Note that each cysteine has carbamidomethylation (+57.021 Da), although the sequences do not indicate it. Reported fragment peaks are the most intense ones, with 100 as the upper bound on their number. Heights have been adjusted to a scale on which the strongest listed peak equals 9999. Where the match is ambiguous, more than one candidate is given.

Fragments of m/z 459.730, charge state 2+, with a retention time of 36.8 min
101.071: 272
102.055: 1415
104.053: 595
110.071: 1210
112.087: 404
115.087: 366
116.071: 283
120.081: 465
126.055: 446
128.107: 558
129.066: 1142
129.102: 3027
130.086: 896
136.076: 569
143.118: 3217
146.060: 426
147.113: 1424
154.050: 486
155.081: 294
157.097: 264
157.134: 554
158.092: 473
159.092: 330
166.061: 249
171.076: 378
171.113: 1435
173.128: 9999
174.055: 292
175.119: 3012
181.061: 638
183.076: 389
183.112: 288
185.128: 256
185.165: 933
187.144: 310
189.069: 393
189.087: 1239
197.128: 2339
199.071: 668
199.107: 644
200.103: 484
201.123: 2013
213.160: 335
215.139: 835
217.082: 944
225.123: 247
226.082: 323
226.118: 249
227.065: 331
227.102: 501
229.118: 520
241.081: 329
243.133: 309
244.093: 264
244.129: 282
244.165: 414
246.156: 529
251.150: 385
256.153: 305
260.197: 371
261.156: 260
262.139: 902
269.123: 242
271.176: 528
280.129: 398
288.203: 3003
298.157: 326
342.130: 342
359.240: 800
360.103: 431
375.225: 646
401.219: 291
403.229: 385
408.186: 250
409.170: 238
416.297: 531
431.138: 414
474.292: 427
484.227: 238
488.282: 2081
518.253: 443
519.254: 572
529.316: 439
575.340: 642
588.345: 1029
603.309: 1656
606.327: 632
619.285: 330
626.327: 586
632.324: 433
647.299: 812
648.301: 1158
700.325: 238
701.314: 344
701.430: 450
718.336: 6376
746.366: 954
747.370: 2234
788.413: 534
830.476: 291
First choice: SIDDEALR [firm]
Mods: none; Calculated mass: 917.4454 Da; Explained intensity: 39%; Bonds covered: 6 of 7; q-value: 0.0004; Protein match: Myotubularin-related protein 9 (MTMR9, Q96QG7); Protein positions: 167-174; Organism: Homo sapiens; Measured neutral mass: 917.445 Da; Residues the ladder does not order: S1-I2
Identified fragments: a2 173.128, y6 718.336, y1 175.119, y2 288.203, y4 488.282, b2 201.123, y5 603.309, immonium E 102.055, y3 359.240, y2-NH3 271.176, y1-NH3 158.092, DDE internal 360.103, DDEA internal 431.138, immonium R-NH3 112.087, y6-NH3 701.314, b2-H2O 183.112, y6-H2O 700.325
Looks chimeric with: SEAQEEIGDLKR, 3+, precursor 458.90. Ions: b2 217.082, y3 416.297, y5 588.345, y6 701.430, y7 830.476

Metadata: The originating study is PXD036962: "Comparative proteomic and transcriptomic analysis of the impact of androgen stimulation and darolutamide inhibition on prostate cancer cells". Material from Homo sapiens was analysed. Recorded for this sample: strain: VCaP; material: prostate cancer cell line. Proteolysis: trypsin. Instrument: Q Exactive Plus, HCD.